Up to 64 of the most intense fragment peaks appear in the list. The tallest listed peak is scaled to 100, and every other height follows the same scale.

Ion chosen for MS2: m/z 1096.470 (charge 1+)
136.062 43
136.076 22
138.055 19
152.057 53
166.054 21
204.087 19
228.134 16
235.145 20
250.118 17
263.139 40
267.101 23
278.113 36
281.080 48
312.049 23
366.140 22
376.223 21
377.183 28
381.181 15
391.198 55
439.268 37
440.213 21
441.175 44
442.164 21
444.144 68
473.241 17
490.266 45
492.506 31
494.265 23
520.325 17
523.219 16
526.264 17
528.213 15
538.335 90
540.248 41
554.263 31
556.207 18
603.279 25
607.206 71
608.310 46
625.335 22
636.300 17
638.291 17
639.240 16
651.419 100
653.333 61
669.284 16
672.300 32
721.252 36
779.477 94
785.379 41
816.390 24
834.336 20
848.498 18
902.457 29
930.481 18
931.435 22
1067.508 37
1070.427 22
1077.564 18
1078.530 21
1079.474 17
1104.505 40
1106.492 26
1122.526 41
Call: VYINYYDM(+15.99)
P(correct): 0.99
Runners-up: none close
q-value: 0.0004; Precursor neutral mass: 1095.463 Da
Assignments: {"imm(Y)": 136.076, "y1+": 166.054, "a2+": 235.145, "b2+": 263.139, "y2+": 281.080, "b3+": 376.223, "internal YIN": 391.198, "internal NYY": 441.175, "internal YYD": 442.164, "y3+": 444.144, "b4-NH3+": 473.241, "b4+": 490.266, "internal YINY": 554.263, "internal NYYD": 556.207, "y4+": 607.206, "a5+": 625.335, "b5-NH3+": 636.300, "b5+": 653.333, "y5+": 721.252, "b6+": 816.390, "y6+": 834.336}

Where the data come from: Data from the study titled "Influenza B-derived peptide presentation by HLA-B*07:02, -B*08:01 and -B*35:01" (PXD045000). Source species: Homo sapiens. A protease was not used on the sample before the peptides were measured. Spectrometer: Q Exactive.